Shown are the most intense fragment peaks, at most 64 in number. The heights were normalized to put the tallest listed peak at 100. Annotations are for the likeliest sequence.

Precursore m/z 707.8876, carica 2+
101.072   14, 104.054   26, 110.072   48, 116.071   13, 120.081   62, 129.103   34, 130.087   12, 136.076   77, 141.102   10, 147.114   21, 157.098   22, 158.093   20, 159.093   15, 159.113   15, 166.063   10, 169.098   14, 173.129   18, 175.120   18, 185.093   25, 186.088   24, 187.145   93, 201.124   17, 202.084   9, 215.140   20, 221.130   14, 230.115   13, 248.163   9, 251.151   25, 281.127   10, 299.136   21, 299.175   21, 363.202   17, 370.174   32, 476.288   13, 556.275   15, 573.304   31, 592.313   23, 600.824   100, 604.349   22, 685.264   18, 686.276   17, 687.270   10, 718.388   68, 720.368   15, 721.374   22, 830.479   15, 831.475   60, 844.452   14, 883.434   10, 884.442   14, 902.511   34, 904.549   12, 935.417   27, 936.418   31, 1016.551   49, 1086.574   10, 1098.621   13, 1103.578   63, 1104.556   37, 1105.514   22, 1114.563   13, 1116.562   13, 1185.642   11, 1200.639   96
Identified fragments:
* 175.120 = y(1)
* 363.202 = y(3)
* 476.288 = y(4)
* 604.349 = y(5)
* 718.388 = y(6)
* 831.475 = y(7)
* 902.511 = y(8)
* 1016.551 = y(9)
* 1103.578 = y(10)
* 1200.639 = y(11)
* 600.824 = y(11)^2
* 215.140 = b(2)
* 158.093 = y(1)-NH3
* 592.313 = y(11)-NH3^2
* 187.145 = a(2)
* 157.098 = int PS-CO
* 185.093 = int PS
* 186.088 = int NA
* 202.084 = int SN
* 281.127 = int PSN-H2O
* 299.136 = int PSN
* 299.175 = int NAL
* 370.174 = int PSNA
* 101.072 = imm. Q
Matches:
* TLPSNALNQLTSR (prob. 0.99)
Calculated monoisotopic mass: 1413.7576 Da
Intensity explained: 51%
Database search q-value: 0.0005
Source protein: Acetolactate synthase catalytic subunit, mitochondrial (ILV2, P07342)
Protein positions: 267-279
Measured neutral mass: 1413.761 Da
Order not shown by the fragments: T1-L2, T11-S12

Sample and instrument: Biological source: Saccharomyces cerevisiae. The study screens AMPylated (and phosphorylated) proteins in yeast mitochondria from wild-type cells and cells lacking the SelO-family AMPylase Fmp40. Percoll-purified mitochondria from both strains were analysed label-free, alongside Trx3-myc pull-downs from both backgrounds. A role for Atp16 serine 29 modification in ATP synthase coupling was then tested with point mutants. Peptides were generated by digestion with trypsin.